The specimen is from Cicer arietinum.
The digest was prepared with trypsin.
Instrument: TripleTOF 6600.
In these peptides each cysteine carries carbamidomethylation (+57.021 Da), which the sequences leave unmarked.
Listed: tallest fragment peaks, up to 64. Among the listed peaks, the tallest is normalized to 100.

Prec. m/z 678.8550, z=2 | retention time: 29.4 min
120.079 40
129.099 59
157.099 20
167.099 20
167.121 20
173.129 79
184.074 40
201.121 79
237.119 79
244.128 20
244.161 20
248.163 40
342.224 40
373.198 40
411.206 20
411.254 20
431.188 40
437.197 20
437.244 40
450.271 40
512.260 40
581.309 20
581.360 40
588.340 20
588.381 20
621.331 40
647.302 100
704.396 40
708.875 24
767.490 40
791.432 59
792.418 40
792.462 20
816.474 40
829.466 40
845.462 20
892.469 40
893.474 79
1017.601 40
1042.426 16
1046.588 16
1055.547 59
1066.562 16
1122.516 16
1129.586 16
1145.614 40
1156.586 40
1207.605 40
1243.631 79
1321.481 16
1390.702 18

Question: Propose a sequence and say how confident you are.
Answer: ISTYTIGPFETK [0.99]

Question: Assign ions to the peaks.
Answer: {"173.13": "a2", "201.12": "b2", "1243.63": "y11", "791.43": "y7", "1055.55": "y9", "120.08": "imm(F)", "248.16": "y2", "621.33": "y5", "892.47": "y8", "1156.59": "y10"}

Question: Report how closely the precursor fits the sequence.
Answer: Computed m/z 678.8559, giving -1.4 ppm error.